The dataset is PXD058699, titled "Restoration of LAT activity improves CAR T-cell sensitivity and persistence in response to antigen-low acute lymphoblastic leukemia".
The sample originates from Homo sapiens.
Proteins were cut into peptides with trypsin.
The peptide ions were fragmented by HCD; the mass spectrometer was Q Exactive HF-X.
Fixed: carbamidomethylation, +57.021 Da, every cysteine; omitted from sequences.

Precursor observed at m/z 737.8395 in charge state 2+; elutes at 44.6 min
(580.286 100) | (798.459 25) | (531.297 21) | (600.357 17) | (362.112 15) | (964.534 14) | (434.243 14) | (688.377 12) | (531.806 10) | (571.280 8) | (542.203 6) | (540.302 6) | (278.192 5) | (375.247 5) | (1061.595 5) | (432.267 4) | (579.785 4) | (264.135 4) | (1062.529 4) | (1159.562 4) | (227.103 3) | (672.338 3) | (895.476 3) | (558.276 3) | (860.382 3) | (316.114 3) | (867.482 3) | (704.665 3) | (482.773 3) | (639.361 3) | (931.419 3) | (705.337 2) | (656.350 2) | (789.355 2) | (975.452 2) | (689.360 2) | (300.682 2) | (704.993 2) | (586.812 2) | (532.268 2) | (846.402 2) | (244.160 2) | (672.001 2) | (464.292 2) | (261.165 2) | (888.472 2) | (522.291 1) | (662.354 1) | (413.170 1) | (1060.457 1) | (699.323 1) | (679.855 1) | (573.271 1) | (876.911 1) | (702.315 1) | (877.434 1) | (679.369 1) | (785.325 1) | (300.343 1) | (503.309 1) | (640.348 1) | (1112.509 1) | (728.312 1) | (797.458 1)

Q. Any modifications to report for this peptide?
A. Yes, list phosphorylation on S6 and a heavy SILAC label on R14.

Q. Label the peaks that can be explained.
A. 278.192 (y2 +PR(+6)); 375.247 (y3 +P); 432.267 (y4 +G); 503.309 (y5 +A); 600.357 (y6 +P); 798.459 (y8 +PT); 1159.562 (y11 +PPS(ph)); 580.286 (y11++); 316.114 (b3 +DAE); 413.170 (b4 +P); 261.165 (y2-NH3); 867.482 (y9-H3PO4); 434.243 (y9-H3PO4++); 964.534 (y10-H3PO4); 482.773 (y10-H3PO4++); 1061.595 (y11-H3PO4); 531.297 (y11-H3PO4++); 571.280 (y11-H2O++); 227.103 (internal EP); 362.112 (internal PPS(ph))

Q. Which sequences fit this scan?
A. DAEPPS(ph)PTPAGPPR(+6)
Chance of being right: 0.99

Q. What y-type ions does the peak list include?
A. y2, y3, y4, y5, y6, y8 and y11.